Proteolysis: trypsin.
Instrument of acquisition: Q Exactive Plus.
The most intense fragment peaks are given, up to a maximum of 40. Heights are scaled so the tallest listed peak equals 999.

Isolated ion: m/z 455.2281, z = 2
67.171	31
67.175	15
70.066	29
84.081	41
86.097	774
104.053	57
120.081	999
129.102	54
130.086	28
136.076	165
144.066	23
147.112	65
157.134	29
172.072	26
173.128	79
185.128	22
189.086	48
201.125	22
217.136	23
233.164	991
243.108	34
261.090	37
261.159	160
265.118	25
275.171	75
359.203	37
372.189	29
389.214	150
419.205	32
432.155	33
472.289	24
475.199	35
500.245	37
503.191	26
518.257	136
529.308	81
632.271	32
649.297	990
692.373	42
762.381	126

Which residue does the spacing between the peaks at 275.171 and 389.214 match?
The two peaks differ by 114.043; this matches asparagine (N), residue mass 114.043.

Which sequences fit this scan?
FIMENGAK
Probability correct: 99%

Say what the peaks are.
y1 (147.112); y3 (275.171); y4 (389.214); y5 (518.257); y6 (649.297); y7 (762.381); b2 (261.159); y1-H2O (129.102); y1-NH3 (130.086); y2-NH3 (201.125); y4-NH3 (372.189); y5-H2O (500.245); y6-NH3 (632.271); a2 (233.164); NG internal (172.072); NGA internal (243.108); ME internal (261.090); MENG internal (432.155); Imm-K-NH3 (84.081); Imm-L/I (86.097); Imm-M (104.053); Imm-F (120.081)